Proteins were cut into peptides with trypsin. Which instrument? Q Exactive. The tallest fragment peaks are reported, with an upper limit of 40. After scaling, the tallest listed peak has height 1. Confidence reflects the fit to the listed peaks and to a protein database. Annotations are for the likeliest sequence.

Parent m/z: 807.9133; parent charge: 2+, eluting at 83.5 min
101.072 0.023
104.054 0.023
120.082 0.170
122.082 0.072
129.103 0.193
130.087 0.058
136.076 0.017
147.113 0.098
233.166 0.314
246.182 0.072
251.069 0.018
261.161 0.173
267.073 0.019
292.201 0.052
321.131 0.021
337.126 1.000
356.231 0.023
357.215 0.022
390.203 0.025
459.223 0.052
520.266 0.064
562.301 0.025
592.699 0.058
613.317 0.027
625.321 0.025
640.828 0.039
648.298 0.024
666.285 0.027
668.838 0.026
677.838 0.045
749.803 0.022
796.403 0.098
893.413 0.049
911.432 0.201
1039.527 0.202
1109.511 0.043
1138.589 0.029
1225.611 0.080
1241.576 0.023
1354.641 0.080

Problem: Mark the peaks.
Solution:
- imm. Q, 101.072
- imm. M, 104.054
- imm. F, 120.082
- y1-H2O, 129.103
- y1-NH3, 130.087
- y1, 147.113
- a2, 233.166
- y2, 246.182
- b2, 261.161
- y3-H2O, 356.231
- y3-NH3, 357.215
- b3, 390.203
- b4-H2O, 459.223
- y9^2+, 520.266
- y5, 562.301
- y11^2+, 613.317
- y12-H2O^2+, 668.838
- y12^2+, 677.838
- y7, 796.403
- y8-H2O, 893.413
- y8, 911.432
- y9, 1039.527
- y10, 1138.589
- b11, 1241.576

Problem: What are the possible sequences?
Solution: FLESVKDFSGMQVK (prob. 99%)

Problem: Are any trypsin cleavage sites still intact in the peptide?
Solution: The peptide has 1, after K6.